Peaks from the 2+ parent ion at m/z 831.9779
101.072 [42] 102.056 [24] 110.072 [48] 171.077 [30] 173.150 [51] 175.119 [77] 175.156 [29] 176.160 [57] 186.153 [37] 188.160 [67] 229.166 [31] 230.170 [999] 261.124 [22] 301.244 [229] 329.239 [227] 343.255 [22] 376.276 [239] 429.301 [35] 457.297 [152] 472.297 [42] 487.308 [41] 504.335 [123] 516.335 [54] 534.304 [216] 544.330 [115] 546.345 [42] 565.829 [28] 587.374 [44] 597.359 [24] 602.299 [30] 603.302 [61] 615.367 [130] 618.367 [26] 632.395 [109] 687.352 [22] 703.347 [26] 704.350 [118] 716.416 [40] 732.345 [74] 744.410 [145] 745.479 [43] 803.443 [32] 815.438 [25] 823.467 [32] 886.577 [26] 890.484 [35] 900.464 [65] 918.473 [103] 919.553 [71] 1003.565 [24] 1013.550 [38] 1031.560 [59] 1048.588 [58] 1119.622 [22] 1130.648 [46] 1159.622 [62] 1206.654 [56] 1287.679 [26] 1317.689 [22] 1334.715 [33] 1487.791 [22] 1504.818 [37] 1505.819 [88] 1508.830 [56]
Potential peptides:
1) [TMT6plex]-VQSAESSLQQK[TMT6plex] - 0.99
PTMs: a TMT 6/10/11-plex tag on the N-terminus and a TMT 6/10/11-plex tag on K11
Molecular formula: C65[13C]8H125N17[15N]2O24
Calculated monoisotopic mass: 1661.9354 Da
Explained intensity: 69%
Bonds covered: 9 of 10
From protein: RUN and FYVE domain-containing protein 1 (Rufy1, Q8BIJ7)
Taxon: Mus musculus
Peak assignments: 101.072 = Q immonium, 102.056 = E immonium, 230.170 = intact tag, 301.244 = a1+, 329.239 = b1+, 376.276 = y1+, 429.301 = a2+, 457.297 = b2+, 487.308 = y2-NH3+, 504.335 = y2+, 516.335 = a3+, 544.330 = b3+, 587.374 = a4+, 597.359 = b4-H2O+, 615.367 = b4+, 632.395 = y3+, 716.416 = a5+, 744.410 = b5+, 745.479 = y4+, 823.467 = prec-NH3++, 890.484 = a7+, 900.464 = b7-H2O+, 918.473 = b7+, 1003.565 = a8+, 1013.550 = b8-H2O+, 1031.560 = b8+, 1048.588 = y7+, 1119.622 = y8+, 1159.622 = b9+, 1206.654 = y9+, 1287.679 = b10+, 1317.689 = y10-NH3+, 1334.715 = y10+

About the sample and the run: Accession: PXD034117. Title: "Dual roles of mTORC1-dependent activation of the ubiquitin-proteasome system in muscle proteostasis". Sample organism: Mus musculus. Recorded for this sample: material: skeletal muscle. The peptides come from proteins digested with trypsin. The spectra were recorded on Q Exactive HF.